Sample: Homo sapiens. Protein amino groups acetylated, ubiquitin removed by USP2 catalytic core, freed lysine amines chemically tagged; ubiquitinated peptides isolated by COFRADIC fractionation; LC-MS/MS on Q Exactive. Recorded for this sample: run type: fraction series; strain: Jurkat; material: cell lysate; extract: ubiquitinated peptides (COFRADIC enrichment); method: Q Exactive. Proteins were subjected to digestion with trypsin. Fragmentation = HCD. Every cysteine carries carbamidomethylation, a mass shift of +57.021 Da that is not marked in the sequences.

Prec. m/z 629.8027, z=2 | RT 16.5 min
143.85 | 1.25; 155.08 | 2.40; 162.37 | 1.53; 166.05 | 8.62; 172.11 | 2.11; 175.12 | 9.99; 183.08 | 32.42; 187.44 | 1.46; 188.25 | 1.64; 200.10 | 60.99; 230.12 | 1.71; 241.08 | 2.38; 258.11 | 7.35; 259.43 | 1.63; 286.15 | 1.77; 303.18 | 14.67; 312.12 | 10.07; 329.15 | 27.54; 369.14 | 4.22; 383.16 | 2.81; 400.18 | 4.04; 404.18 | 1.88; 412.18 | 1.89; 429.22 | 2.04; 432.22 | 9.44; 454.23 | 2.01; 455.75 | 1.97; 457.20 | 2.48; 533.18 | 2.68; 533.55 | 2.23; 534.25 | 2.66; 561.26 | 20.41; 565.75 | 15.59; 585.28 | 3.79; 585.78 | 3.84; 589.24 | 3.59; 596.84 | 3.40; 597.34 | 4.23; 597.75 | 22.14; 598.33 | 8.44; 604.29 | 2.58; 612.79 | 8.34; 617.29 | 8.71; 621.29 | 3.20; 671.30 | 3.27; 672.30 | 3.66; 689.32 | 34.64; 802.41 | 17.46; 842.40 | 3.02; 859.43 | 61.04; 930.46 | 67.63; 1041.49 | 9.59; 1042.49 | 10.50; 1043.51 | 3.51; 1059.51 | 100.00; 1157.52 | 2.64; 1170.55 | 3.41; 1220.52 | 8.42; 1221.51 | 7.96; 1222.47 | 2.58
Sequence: AQEAGLQQ(+0.98)EQR
Conf.: 99%
Mods: deamidation on Q8; Backbone bonds with an ion: 9 of 10; From protein: Zinc finger CCCH-type with G patch domain-containing protein (ZGPAT, Q8N5A5); Position in protein: 510-520; Precursor neutral mass: 1257.591 Da
Fragment annotation: a2 = 172.11, y1 = 175.12, b2-17 = 183.08, b2 = 200.10, internal QE-28 = 230.12, internal QE = 258.11, y2-17 = 286.15, y2 = 303.18, b3-17 = 312.12, b3 = 329.15, b4-17 = 383.16, b4 = 400.18, y3 = 432.22, b5 = 457.20, y4 = 561.26, y10-18(2+) = 585.28, y10-18(2+) 13C = 585.78, p-17(2+) = 621.29, y5-18 = 671.30, y5-17 = 672.30, y5 = 689.32, y6 = 802.41, y7-17 = 842.40, y7 = 859.43, y8 = 930.46, y9-18 = 1041.49, y9-17 = 1042.49, y9 = 1059.51, y10-17 = 1170.55